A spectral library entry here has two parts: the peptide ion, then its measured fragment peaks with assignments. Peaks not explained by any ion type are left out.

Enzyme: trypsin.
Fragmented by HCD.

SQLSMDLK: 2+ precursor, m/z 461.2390
147.113 / 306 = y1
173.128 / 35 = int(LS-CO)
183.112 / 13 = int(LS-H2O)
188.102 / 78 = a2
191.084 / 38 = int(SM-CO)
198.087 / 66 = b2-H2O
199.071 / 187 = b2-NH3
201.123 / 152 = int(LS)
216.097 / 999 = b2
219.080 / 63 = int(SM)
242.186 / 76 = y2-H2O
247.074 / 90 = int(MD)
260.196 / 778 = y2
297.153 / 15 = y5++
312.156 / 67 = b3-NH3
314.153 / 25 = int(LSM-H2O)
316.097 / 20 = int(SMD-H2O)
329.181 / 63 = b3
332.163 / 26 = int(LSM)
334.106 / 417 = int(SMD)
375.222 / 201 = y3
408.718 / 28 = y7-H2O++
506.263 / 135 = y4
575.282 / 25 = y5-H2O
593.295 / 639 = y5
688.366 / 37 = y6-H2O
706.379 / 958 = y6
817.412 / 199 = y7-NH3
Est. probability: 0.99